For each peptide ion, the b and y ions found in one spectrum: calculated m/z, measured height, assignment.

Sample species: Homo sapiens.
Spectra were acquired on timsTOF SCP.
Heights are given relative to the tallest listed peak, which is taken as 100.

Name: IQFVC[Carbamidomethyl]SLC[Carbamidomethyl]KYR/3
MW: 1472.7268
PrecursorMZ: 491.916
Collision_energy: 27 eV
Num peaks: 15
242.150 87 b2
338.182 14 y2
389.218 37 b3
413.716 64 y6++
466.277 20 y3
488.287 33 b4
493.731 100 y7++
543.265 57 y8++
616.799 63 y9++
626.308 67 y4
735.349 36 b6
739.392 36 y5
826.424 31 y6
986.455 37 y7
1085.523 44 y8

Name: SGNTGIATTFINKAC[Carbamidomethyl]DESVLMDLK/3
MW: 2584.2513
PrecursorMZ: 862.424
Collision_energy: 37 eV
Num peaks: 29
259.104 42 b3
260.197 30 y2
360.151 30 b4
375.224 21 y3
417.173 24 b5
506.264 58 y4
530.257 100 b6
601.294 26 b7
619.348 37 y5
640.797 26 y11++
653.344 5 b13++
702.342 18 b8
718.417 28 y6
761.866 30 y13++
803.389 23 b9
805.449 16 y7
818.408 31 y14++
890.912 19 b17++
891.942 25 y15++
934.428 26 b18++
934.491 18 y8
942.466 24 y16++
983.962 27 b19++
992.990 30 y17++
1028.508 43 y18++
1049.518 6 y9
1063.542 16 b11
1085.050 29 y19++
1113.561 27 y20++

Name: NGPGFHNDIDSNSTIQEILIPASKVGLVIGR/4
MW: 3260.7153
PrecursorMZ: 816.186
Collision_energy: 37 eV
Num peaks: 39
269.124 14 b3
345.224 56 y3
357.237 46 y7++
444.293 29 y4
473.214 43 b5
500.319 75 y10++
534.231 17 b10++
548.846 63 y11++
557.377 8 y5
577.747 68 b11++
605.388 51 y12++
610.273 15 b6
614.398 27 y6
634.768 100 b12++
661.930 37 y13++
678.284 31 b13++
713.467 49 y7
718.472 42 y14++
724.316 33 b7
728.808 54 b14++
782.993 82 y15++
785.350 15 b15++
839.343 32 b8
841.562 14 y8
847.022 66 y16++
849.379 15 b16++
903.564 93 y17++
913.901 46 b17++
928.594 45 y9
952.427 16 b9
954.088 34 y18++
970.443 35 b18++
997.604 32 y19++
999.631 27 y10
1067.454 41 b10
1083.527 30 b20++
1096.684 31 y11
1268.529 32 b12
1456.609 10 b14

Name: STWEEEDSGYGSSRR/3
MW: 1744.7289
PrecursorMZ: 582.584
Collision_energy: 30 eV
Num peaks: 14
281.656 24 y5++
331.220 20 y2
375.166 16 b3
435.215 87 y8++
492.728 23 y9++
504.209 23 b4
505.284 27 y4
557.250 77 y10++
621.771 100 y11++
686.292 69 y12++
725.369 12 y6
779.332 37 y13++
782.390 4 y7
869.422 22 y8